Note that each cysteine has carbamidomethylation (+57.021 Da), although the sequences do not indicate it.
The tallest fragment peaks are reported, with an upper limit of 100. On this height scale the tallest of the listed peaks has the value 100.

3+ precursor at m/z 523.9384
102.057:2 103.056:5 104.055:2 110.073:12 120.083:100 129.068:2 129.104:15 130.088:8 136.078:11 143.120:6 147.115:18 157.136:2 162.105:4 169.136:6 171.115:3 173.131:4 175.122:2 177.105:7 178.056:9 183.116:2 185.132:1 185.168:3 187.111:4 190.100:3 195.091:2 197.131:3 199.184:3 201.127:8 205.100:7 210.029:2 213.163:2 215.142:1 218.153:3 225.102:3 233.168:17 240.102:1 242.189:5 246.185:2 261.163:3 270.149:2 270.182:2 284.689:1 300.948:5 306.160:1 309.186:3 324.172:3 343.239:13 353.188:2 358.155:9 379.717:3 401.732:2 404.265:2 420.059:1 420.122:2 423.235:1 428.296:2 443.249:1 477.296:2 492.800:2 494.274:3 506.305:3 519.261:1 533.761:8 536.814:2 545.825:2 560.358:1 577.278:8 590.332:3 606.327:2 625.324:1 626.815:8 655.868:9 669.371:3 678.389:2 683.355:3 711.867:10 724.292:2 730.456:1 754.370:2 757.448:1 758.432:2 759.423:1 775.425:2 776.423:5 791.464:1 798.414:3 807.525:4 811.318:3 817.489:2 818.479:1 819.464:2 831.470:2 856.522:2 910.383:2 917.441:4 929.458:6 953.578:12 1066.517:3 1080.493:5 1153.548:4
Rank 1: FGIVSHMEYYPVK
ID confidence: 0.99
Calculated mass: 1568.7697 Da
Share of listed intensity explained: 59%
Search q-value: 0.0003
Source protein: Holliday junction branch migration complex subunit RuvB (ruvB, A0A2R8A1F0)
Residues: 176-188
Precursor neutral mass: 1568.793 Da
Order not shown by the fragments: none
Labelled peaks: 147.115 y1 +K; 246.185 y2 +V; 343.239 y3 +P; 506.305 y4 +Y; 669.371 y5 +Y; 798.414 y6 +E; 929.458 y7 +M; 1066.517 y8 +H; 533.761 y8++; 1153.548 y9 +S; 577.278 y9++; 626.815 y10++ +V; 683.355 y11++ +I; 711.867 y12++ +G; 205.100 b2 +FG; 129.104 y1-H2O; 130.088 y1-NH3; 177.105 a2; 143.120 GI-CO internal; 169.136 PV-CO internal; 171.115 GI internal; 185.168 IV-CO internal; 187.111 VS internal; 197.131 PV internal; 213.163 IV internal; 225.102 SH internal; 306.160 VSH-H2O internal; 324.172 VSH internal; 102.057 imm E; 104.055 imm M; 110.073 imm H; 120.083 imm F; 136.078 imm Y

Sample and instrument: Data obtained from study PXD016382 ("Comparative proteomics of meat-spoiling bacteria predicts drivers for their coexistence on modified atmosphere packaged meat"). Sample details: material: bacterial cells; medium: meat simulation medium; time: exponential growth phase. Protein cleavage by trypsin. Measured on Q Exactive HF-X (HCD).